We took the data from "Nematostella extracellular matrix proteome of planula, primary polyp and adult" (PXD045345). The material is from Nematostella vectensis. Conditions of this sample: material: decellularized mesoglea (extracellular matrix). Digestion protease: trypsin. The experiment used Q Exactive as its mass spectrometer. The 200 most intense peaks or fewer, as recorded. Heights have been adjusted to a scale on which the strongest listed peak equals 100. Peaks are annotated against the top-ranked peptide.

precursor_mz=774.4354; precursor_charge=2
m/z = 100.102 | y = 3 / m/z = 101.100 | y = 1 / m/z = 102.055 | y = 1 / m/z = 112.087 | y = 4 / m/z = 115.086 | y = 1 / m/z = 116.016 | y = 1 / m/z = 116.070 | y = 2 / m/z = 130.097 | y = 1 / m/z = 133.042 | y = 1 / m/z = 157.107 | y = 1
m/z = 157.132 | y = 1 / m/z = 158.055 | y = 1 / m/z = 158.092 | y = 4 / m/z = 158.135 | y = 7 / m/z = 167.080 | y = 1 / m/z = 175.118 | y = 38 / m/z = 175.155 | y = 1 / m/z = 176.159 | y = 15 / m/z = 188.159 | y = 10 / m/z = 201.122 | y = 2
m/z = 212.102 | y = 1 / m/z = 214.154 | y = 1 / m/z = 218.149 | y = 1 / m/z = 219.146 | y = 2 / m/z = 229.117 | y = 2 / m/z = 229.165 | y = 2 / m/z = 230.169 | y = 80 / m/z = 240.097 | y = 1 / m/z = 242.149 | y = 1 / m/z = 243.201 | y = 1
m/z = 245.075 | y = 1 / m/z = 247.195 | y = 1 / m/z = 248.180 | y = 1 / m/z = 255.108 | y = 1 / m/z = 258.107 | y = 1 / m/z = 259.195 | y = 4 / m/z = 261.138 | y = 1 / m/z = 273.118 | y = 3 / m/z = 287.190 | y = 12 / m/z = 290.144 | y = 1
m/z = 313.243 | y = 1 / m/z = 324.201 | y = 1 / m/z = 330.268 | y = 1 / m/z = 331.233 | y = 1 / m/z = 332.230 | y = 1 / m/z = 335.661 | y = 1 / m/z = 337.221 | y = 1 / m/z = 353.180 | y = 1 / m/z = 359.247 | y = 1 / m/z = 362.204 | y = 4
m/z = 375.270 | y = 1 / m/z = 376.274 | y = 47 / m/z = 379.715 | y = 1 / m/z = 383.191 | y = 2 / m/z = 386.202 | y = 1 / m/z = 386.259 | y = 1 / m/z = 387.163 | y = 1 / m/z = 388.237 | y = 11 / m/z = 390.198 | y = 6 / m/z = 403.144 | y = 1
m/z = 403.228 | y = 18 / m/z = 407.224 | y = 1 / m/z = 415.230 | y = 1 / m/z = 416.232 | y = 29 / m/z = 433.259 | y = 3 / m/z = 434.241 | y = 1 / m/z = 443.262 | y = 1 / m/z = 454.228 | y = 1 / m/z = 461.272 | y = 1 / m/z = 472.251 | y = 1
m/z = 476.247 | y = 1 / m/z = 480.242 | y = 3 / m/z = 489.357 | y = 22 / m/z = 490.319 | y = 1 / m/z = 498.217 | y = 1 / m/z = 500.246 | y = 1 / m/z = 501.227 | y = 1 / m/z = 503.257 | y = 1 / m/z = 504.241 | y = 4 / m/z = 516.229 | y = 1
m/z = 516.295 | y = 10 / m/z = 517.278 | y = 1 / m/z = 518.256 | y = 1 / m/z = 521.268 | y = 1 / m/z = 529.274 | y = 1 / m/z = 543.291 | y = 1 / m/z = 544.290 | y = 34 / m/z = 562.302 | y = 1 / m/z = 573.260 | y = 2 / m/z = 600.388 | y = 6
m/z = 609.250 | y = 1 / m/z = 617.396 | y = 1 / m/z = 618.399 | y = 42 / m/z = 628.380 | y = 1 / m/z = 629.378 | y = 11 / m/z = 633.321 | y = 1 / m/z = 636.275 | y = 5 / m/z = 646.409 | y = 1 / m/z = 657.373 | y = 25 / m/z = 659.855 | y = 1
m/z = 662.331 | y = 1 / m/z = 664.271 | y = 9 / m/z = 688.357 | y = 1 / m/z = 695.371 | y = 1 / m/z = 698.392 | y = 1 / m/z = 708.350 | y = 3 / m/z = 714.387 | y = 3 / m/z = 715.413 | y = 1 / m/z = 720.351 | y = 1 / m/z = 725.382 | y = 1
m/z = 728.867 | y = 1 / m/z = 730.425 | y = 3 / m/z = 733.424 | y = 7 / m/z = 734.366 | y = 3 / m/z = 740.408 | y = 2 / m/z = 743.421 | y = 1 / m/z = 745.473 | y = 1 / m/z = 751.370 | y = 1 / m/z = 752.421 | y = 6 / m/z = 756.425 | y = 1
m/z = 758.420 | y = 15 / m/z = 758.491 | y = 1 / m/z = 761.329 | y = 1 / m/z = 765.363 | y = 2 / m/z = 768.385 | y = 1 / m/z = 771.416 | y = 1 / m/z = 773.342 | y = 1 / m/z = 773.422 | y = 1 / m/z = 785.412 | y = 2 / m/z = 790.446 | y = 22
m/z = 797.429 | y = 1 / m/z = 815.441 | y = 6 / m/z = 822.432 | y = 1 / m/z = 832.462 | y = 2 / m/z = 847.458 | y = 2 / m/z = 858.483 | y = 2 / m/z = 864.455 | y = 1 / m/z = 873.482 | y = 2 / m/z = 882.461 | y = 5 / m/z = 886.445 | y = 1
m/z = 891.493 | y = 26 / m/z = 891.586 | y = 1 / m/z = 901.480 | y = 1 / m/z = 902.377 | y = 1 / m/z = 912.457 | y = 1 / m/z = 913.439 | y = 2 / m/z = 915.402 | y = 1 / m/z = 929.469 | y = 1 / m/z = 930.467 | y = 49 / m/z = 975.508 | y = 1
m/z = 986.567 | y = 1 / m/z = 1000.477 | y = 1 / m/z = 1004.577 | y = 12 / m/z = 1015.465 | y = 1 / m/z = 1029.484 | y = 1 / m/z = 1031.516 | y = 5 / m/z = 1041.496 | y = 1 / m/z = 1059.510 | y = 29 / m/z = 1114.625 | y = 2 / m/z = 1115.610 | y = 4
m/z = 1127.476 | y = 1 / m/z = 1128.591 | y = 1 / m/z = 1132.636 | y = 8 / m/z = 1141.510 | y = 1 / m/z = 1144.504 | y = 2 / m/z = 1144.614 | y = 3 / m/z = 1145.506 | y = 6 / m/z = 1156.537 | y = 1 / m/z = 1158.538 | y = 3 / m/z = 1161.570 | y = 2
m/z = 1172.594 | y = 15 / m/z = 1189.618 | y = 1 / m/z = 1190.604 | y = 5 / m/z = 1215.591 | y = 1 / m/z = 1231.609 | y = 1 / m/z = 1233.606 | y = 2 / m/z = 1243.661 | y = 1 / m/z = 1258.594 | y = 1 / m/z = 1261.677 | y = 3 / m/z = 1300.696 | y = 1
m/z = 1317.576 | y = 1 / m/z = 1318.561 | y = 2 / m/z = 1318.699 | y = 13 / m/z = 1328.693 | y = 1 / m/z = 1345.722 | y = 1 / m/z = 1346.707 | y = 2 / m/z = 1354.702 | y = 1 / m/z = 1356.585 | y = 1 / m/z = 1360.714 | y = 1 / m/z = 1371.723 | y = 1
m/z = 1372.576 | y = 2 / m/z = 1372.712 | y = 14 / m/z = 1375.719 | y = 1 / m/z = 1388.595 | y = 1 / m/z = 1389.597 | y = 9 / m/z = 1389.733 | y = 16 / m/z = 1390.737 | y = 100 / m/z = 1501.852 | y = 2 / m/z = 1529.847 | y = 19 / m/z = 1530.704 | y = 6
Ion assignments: 376.274 = y1; 489.357 = y2; 618.399 = y3; 733.424 = y4; 790.446 = y5; 891.493 = y6; 1004.577 = y7; 1132.636 = y8; 1261.677 = y9; 287.190 = b1; 416.232 = b2; 544.290 = b3; 657.373 = b4; 758.420 = b5; 815.441 = b6; 930.467 = b7; 1059.510 = b8; 1172.594 = b9; 359.247 = y1-NH3; 600.388 = y3-H2O; 715.413 = y4-H2O; 873.482 = y6-H2O; 986.567 = y7-H2O; 1114.625 = y8-H2O; 1115.610 = y8-NH3; 1243.661 = y9-H2O; 740.408 = b5-H2O; 797.429 = b6-H2O; 912.457 = b7-H2O; 913.439 = b7-NH3; 1041.496 = b8-H2O; 259.195 = a1; 388.237 = a2; 516.295 = a3; 629.378 = a4; 730.425 = a5; 1031.516 = a8; 214.154 = internal-QL-CO; 240.097 = internal-EQ-H2O; 242.149 = internal-QL; 245.075 = internal-DE; 258.107 = internal-EQ; 403.144 = internal-TGDE; 102.055 = Imm-E; 230.169 = intact tag
What it could be:
  (tmt)-GEQLTGDEIK(tmt) - 0.99
Modified residues: a TMT 6/10/11-plex tag on the N-terminus and a TMT 6/10/11-plex tag on K10
Chemical formula: C61[13C]8H116N14[15N]2O23
Error: -3.0 ppm
Bond coverage: 9 of 9
Protein match: Kazal-like domain-containing protein (NEMVEDRAFT_v1g215469, A7SPL6)
Protein positions: 146-155
Organism: Nematostella vectensis
Observed mass: 1546.856 Da
Order not fixed by the main ion series: none